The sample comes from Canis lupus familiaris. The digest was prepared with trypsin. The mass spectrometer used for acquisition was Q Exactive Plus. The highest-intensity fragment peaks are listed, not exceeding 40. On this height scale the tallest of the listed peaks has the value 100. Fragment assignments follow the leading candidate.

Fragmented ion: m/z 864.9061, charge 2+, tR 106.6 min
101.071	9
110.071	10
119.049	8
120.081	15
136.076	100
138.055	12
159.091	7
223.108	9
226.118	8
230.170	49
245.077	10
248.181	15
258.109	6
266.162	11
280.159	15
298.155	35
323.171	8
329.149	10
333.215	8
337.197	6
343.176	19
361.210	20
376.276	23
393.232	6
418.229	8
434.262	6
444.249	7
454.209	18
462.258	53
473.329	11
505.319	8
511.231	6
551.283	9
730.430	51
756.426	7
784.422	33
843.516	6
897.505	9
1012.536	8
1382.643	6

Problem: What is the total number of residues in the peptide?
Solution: The peptide has 13 residues.

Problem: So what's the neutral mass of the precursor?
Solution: 1727.798 Da = 2 × (m/z − 1.00728).

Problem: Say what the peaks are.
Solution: 329.149 [y2], 361.210 [b1], 462.258 [b2], 784.422 [b5], 897.505 [b6], 1012.536 [b7], 444.249 [b2-H2O], 1382.643 [b11-H2O], 333.215 [a1], 434.262 [a2], 756.426 [a5], 226.118 [int. PQ], 245.077 [int. DE], 323.171 [int. PPQ], 551.283 [int. PPQLD], 101.071 [Q immonium], 120.081 [F immonium], 136.076 [Y immonium], 230.170 [cleaved tag]

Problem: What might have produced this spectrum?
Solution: [+229.1629]-MTPPQLDEDGSYF
Chance of being right: 99%

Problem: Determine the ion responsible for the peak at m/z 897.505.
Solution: m/z 897.505 = b6; the first 6 residues (MTPPQL), charge 1+.

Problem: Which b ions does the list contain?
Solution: b1, b2, b5, b6 and b7.

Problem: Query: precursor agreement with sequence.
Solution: Calculation gives m/z 864.9030, hence an error of +3.5 ppm.

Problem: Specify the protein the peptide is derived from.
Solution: Ig-like domain-containing protein (A0A8C0M9B5), residues 478 to 490 (shared; other genes: 16).